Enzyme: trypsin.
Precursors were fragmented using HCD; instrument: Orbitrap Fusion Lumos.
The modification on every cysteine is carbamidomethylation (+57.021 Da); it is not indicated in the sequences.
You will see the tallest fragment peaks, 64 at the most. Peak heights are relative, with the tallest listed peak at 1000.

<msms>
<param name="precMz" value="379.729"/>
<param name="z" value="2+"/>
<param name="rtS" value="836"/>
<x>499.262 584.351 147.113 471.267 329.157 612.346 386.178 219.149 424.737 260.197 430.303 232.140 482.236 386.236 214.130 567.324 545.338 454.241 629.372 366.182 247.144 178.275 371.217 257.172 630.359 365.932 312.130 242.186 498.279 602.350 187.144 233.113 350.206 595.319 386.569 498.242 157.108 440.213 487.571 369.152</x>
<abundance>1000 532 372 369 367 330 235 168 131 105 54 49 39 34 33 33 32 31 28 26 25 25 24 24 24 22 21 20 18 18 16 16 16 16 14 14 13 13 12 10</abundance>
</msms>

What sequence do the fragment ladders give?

Neutral mass 757.443 Da (precursor m/z 379.729, 2+).

For the y series, read from the C-terminus and start from water plus a proton (19.018):
y1 147.113: +128.095 = K
y2 260.197: +113.084 = L/I
y4 430.303: +170.106 = a gap, perhaps A + V, or G + L/I
y6 602.350: +172.047 = a gap, perhaps D + G
From the final y ion to the whole peptide (MH+): 156.10 = R

In the b series, reading runs from the N-terminus and begins at a proton (1.007):
b2 214.130: +213.123 = a gap, perhaps G + R, or N + V
b3 329.157: +115.027 = a mass that would fit D
b4 386.178: +57.021 = G
b5 499.262: +113.084 = L/I
b6 612.346: +113.084 = L/I
From the last b ion to the whole peptide (MH+, less water): 128.09 = K

b 214.130 plus y 602.350 differs from the neutral mass plus two protons by 57.02 = G

Together the steps give RG<115.027>GLLK, with each open stretch written as its mass. L is written for L/I.

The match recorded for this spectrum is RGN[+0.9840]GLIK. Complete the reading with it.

N[+0.9840] accounts for the 115.027 gap (calc. 115.027).
The peptide's calculated mass is 757.445 Da.

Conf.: 0.99
Explained peaks:
499.262  b5
584.351  a6
147.113  y1
471.267  a5
329.157  b3
612.346  b6
386.178  b4
260.197  y2
430.303  y4
482.236  b5-NH3
214.130  b2
371.217  prec-NH3 2+
312.130  b3-NH3
242.186  y2-H2O
602.350  y6
595.319  b6-NH3
369.152  b4-NH3